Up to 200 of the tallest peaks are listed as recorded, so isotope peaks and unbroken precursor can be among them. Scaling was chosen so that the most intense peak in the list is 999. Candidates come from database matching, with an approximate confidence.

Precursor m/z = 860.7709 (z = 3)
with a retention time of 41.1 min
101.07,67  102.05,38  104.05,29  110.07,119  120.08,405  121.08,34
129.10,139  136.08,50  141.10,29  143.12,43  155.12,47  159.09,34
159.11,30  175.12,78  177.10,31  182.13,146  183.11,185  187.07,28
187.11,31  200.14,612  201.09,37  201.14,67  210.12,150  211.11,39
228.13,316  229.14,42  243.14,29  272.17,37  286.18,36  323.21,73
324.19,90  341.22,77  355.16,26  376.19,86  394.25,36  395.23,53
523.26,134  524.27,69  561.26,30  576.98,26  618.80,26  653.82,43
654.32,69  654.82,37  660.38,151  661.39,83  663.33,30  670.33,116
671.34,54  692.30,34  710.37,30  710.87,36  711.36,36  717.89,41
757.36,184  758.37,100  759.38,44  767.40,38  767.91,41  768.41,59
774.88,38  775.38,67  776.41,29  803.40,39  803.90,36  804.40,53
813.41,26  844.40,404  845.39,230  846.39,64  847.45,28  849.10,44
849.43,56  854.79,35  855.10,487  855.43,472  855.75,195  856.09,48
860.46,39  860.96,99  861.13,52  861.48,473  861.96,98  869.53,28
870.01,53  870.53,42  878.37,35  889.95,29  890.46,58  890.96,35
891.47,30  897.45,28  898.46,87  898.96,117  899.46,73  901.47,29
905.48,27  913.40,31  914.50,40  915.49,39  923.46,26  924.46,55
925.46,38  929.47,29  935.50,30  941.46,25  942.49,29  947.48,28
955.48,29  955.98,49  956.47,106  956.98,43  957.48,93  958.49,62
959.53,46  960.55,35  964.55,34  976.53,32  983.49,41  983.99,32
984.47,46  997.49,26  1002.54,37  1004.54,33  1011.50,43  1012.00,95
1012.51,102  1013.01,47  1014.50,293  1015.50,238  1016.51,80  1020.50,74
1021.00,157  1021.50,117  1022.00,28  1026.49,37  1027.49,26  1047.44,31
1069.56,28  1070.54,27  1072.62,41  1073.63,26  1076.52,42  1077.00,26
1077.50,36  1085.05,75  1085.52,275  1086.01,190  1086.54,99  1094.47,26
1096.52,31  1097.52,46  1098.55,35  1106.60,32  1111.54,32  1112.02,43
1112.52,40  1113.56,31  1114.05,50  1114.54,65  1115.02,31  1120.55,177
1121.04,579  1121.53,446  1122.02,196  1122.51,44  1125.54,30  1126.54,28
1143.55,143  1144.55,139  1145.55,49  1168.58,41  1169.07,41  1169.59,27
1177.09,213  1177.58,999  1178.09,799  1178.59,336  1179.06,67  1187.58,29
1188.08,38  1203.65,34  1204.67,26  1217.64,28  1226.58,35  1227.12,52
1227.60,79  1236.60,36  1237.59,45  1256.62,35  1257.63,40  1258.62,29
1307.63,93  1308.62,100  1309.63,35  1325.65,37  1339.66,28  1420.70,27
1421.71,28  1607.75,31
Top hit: QVIAEEDRPSAGALEGLSSFFGSGR
Confidence: 0.90
Lower-ranked matches: none
Mods: none
Calculated monoisotopic mass: 2579.2616 Da
Error: +11.3 ppm
Cleavages seen: 16 of 24
Observed mass: 2579.291 Da
Interpreted peaks:
175.12  y1
376.19  y4
523.26  y5
757.36  y7
844.40  y8
1014.50  y10
1143.55  y11
1256.62  y12
898.46  y18++
1020.50  y20++
1120.55  y22++
1177.09  y23++
228.13  b2
341.22  b3
670.33  b6
941.46  b8
1125.54  b10
955.98  b19++
997.49  y10-NH3
889.95  y18-NH3++
1011.50  y20-H2O++
1111.54  y22-H2O++
1112.02  y22-NH3++
1168.58  y23-NH3++
210.12  b2-H2O
211.11  b2-NH3
323.21  b3-H2O
324.19  b3-NH3
394.25  b4-H2O
395.23  b4-NH3
923.46  b8-H2O
1236.60  b12-NH3
618.80  b12-NH3++
1307.63  b13-NH3
653.82  b13-H2O++
654.32  b13-NH3++
1420.70  b14-NH3
710.37  b14-H2O++
710.87  b14-NH3++
774.88  b15-H2O++
775.38  b15-NH3++
803.40  b16-H2O++
947.48  b19-NH3++
1021.00  b20-NH3++
101.07  a1
200.14  a2
855.10  parent-NH3+++
187.07  int(EG)
201.09  int(AE)
243.14  int(LE)
102.05  imm. E
120.08  imm. F
121.08  imm. F isotope
201.14  a2 isotope
229.14  b2 isotope
524.27  y5 isotope
671.34  b6 isotope
758.37  y7 isotope
803.90  b16-H2O++ isotope
804.40  b16-H2O++ 2nd isotope
845.39  y8 isotope
855.43  parent-NH3+++ isotope
890.46  y18-NH3++ isotope
890.96  y18-NH3++ 2nd isotope
898.96  y18++ isotope
899.46  y18++ 2nd isotope
956.47  b19++ isotope
956.98  b19++ 2nd isotope
957.48  b19++ 3rd isotope
1012.00  y20-H2O++ isotope
1012.51  y20-H2O++ 2nd isotope
1013.01  y20-H2O++ 3rd isotope
1015.50  y10 isotope
1016.51  y10 2nd isotope
1021.50  b20-NH3++ isotope
1022.00  b20-NH3++ 2nd isotope
1112.52  y22-NH3++ isotope
1126.54  b10 isotope
1144.55  y11 isotope
1145.55  y11 2nd isotope
1257.63  y12 isotope
1421.71  b14-NH3 isotope

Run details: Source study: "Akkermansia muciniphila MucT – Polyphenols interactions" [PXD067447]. The sample analysed here came from Akkermansia muciniphila ATCC BAA-835. Sample details: strain: MucT (ATCC BAA-835); material: cells; medium: basal medium; treatment: vehicle control; time: 21 h. Digestion was done with trypsin. For these measurements the instrument was Orbitrap Exploris 480 and fragmentation was done by HCD.